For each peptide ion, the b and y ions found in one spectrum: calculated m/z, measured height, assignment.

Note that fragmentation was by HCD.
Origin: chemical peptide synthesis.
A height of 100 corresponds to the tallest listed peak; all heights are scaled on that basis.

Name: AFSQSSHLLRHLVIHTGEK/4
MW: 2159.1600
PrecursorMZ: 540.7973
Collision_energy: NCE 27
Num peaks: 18
147.113 4 y(1)
219.113 9 b(2)
306.145 1 b(3)
434.225 2 y(4)
448.764 9 y(8)++
571.283 5 y(5)
576.322 8 b(15)+++
576.329 8 y(15)+++
619.015 8 y(16)+++
648.025 100 y(17)+++
651.886 1 y(11)++
684.367 8 y(6)
697.048 18 y(18)+++
776.957 2 y(13)++
783.436 7 y(7)
863.979 7 b(15)++
863.989 7 y(15)++
896.520 7 y(8)

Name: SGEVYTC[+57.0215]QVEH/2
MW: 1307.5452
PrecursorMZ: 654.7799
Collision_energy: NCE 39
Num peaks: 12
145.061 56 b(2)
156.077 51 y(1)
274.103 100 b(3)
285.119 23 y(2)
336.642 1 y(5)++
373.172 6 b(4)
384.188 16 y(3)
512.246 4 y(4)
672.277 9 y(5)
773.325 13 y(6)
936.388 9 y(7)
1035.456 1 y(8)

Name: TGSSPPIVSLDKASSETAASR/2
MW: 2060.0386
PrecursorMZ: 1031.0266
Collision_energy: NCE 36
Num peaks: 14
159.076 13 b(2)
175.119 13 y(1)
505.273 14 y(5)
808.380 15 y(8)
816.434 29 y(16)++
864.960 100 y(17)++
879.417 41 y(9)
1007.512 75 y(10)
1122.539 37 y(11)
1235.623 31 y(12)
1322.655 93 y(13)
1421.723 53 y(14)
1534.807 13 y(15)
1631.860 46 y(16)

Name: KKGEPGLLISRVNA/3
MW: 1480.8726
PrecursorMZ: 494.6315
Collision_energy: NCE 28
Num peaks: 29
129.102 5 b(2)++
204.098 3 y(2)
257.197 2 b(2)
270.661 1 b(5)++
299.171 3 b(6)++
303.166 1 y(3)
314.219 1 b(3)
330.195 14 y(6)++
355.713 39 b(7)++
386.737 9 y(7)++
412.255 42 b(8)++
443.261 6 b(4)
459.267 7 y(4)
468.797 11 b(9)++
512.313 2 b(10)++
520.317 2 y(10)++
540.314 1 b(5)
546.299 89 y(5)
590.364 4 b(11)++
597.336 13 b(6)
639.898 6 b(12)++
659.383 100 y(6)
677.396 4 y(13)++
696.920 5 b(13)++
710.420 60 b(7)
772.468 35 y(7)
823.504 30 b(8)
885.552 1 y(8)
942.573 1 y(9)

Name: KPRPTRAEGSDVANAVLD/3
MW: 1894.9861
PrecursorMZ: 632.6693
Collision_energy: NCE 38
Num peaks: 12
134.045 7 y(1)
226.155 3 b(2)
247.129 27 y(2)
368.732 1 b(6)++
382.256 3 b(3)
468.772 5 b(8)++
598.313 65 b(11)++
647.847 23 b(12)++
683.365 40 b(13)++
740.387 100 b(14)++
775.905 69 b(15)++
825.440 16 b(16)++